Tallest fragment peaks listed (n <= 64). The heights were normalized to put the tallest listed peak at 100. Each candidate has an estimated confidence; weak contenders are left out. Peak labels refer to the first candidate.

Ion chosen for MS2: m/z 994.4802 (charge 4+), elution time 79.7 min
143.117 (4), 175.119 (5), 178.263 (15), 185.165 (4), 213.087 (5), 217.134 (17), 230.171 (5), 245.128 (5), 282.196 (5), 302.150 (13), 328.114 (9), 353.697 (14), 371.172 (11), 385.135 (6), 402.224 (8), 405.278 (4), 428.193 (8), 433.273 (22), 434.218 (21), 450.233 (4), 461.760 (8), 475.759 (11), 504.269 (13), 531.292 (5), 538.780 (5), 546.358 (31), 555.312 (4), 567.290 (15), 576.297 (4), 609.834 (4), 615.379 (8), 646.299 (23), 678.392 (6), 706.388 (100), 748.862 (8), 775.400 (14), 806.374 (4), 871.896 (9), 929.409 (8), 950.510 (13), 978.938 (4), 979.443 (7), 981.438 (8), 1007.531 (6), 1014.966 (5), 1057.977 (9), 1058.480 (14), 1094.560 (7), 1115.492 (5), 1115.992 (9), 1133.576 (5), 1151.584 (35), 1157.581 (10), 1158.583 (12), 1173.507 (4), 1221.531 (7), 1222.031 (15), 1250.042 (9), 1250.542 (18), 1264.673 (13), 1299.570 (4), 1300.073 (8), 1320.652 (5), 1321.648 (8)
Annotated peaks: 175.119: y1+ | 434.218: y3+ | 646.299: y5+ | 748.862: y9++ | 806.374: y10++ | 871.896: y11++ | 929.409: y12++ | 978.938: y13++ | 1057.977: y15++ | 1115.492: y16++ | 1221.531: y18++ | 1250.042: y19++ | 1299.570: y20++ | 433.273: b1+ | 546.358: b2+ | 706.388: b3+ | 950.510: b5+ | 1007.531: b6+ | 1094.560: b7+ | 1151.584: b8+ | 1264.673: b9+ | 1133.576: b8-H2O+ | 405.278: a1+ | 678.392: a3+ | 213.087: internal-PD | 217.134: internal-PF-CO | 245.128: internal-PF | 302.150: internal-PFG | 328.114: internal-PDD | 385.135: internal-GPDD | 979.443: y13++ 13C | 1058.480: y15++ 13C | 1115.992: y16++ 13C | 1222.031: y18++ 13C | 1250.542: y19++ 13C | 1300.073: y20++ 13C
Putative peptide: (tmtpro)-QIC(cam)PFGSGIIVGPDDSAVDMDEC(cam)K(tmtpro)EPDVC(cam)R
Est. probability: 0.99
Runners-up: none in contention
Formula: C155[13C]14H270N40[15N]4O57S4
Calculated mass: 3973.8815 Da
Backbone bonds with an ion: 21 of 29
Protein match: Fibrillin-1 (Fbn1, Q61554)
Residues: 2111-2140
Residues the ladder does not order: P4-F5, P13-D14, S16-A17, E22-E25, P26-D27, V28-C29

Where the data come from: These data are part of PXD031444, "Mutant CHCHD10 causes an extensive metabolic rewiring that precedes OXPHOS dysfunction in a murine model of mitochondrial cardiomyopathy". Sample: Mus musculus. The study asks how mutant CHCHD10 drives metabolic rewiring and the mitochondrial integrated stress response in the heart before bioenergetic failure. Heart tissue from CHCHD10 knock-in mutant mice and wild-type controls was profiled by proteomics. The sample: material: heart. Cleavage enzyme: trypsin. Instrument: Orbitrap Fusion Lumos, HCD.